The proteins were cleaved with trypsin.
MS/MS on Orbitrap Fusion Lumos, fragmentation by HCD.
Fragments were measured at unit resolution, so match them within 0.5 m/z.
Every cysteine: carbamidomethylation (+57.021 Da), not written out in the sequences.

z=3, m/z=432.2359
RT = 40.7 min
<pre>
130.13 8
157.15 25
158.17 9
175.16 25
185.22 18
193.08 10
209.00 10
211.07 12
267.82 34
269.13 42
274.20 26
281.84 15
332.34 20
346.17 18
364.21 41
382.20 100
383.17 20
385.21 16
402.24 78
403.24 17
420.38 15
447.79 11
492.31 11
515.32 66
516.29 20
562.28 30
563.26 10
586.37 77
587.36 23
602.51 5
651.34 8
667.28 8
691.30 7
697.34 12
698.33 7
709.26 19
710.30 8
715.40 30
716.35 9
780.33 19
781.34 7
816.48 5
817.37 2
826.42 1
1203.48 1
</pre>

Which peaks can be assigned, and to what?
y1 at 175.16 | y2 at 274.20 | y3 at 402.24 | y4 at 515.32 | y5 at 586.37 | y6 at 715.40 | y7 at 816.48 | b2 at 269.13 | b3 at 382.20 | b6 at 709.26 | b7 at 780.33 | y1-18 at 157.15 | y3-17 at 385.21 | b3-18 at 364.21 | b5-18 at 562.28 | b5-18^2+ at 281.84 | b6-18 at 691.30 | b6-18^2+ at 346.17 | b3 13C at 383.17 | y3 13C at 403.24 | y4 13C at 516.29 | b5-18 13C at 563.26 | y5 13C at 587.36 | b6 13C at 710.30 | y6 13C at 716.35 | b7 13C at 781.34 | y7 13C at 817.37

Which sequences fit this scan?
HMIPTEALQVR
Certainty: high, 99%

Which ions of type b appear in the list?
b2, b3, b6 and b7.

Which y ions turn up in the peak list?
y1, y2, y3, y4, y5, y6 and y7.

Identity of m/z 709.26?
The signal at m/z 709.26 is annotated b6: the first 6 residues (HMIPTE), charge 1+.